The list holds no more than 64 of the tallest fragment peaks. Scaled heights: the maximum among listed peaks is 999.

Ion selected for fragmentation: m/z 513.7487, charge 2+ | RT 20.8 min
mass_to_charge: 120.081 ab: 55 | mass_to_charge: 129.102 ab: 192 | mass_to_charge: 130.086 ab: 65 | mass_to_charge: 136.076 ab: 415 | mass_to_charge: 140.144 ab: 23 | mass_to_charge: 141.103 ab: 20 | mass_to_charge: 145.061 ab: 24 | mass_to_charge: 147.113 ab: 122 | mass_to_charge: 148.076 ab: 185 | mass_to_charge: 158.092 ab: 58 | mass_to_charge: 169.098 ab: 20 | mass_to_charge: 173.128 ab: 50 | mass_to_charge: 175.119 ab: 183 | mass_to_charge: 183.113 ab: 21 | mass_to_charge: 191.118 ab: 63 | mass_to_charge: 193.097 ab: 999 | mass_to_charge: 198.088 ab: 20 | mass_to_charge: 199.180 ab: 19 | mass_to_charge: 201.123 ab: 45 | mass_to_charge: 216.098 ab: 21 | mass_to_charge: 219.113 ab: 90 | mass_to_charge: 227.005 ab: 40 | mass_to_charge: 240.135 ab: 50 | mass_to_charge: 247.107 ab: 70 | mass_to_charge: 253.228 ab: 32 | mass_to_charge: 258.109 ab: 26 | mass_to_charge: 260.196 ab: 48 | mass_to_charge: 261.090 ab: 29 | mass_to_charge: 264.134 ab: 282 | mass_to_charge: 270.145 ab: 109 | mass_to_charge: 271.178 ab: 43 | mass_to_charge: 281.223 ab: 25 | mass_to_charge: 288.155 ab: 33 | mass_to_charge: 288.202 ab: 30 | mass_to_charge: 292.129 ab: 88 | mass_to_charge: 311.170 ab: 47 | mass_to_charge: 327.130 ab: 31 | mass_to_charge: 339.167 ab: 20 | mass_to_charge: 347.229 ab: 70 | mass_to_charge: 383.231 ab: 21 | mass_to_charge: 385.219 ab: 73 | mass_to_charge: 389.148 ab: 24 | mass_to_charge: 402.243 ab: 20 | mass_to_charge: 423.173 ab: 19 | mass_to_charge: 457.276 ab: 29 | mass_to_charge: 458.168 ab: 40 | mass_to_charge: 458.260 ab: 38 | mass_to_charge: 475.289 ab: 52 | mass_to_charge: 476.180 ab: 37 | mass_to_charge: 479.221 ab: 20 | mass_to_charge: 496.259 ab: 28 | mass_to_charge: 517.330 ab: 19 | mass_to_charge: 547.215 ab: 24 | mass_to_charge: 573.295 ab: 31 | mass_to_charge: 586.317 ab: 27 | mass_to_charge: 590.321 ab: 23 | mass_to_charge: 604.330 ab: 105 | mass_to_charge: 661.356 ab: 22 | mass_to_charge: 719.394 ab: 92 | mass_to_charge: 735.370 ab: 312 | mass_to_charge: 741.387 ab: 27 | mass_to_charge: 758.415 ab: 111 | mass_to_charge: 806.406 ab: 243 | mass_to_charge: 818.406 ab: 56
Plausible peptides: {"[Carbamidomethyl]-YAMEQSIK": "probable"}
Molecular formula: C44H71N11O15S; Error: -2.3 ppm; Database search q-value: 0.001; Protein's organism: Homo sapiens; Measured neutral mass: 1025.483 Da; Order not fixed by the main ion series: none
Assigned peaks: 129.102: y1-18, 130.086: y1-17, 136.076: immonium Y, 147.113: y1, 173.128: int. SI-28, 183.113: int. SI-18, 193.097: a1, 198.088: int. QS-18, 201.123: int. SI, 216.098: int. QS, 258.109: int. EQ, 260.196: y2, 261.090: int. ME, 264.134: a2, 292.129: b2, 347.229: y3, 389.148: int. MEQ, 423.173: b3, 457.276: y4-18, 458.260: y4-17, 475.289: y4, 476.180: int. MEQS, 586.317: y5-18, 604.330: y5, 735.370: y6, 806.406: y7

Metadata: The origin of the sample is Homo sapiens. enzyme=trypsin. Fragment spectra were generated by HCD and measured on Orbitrap Exploris 480.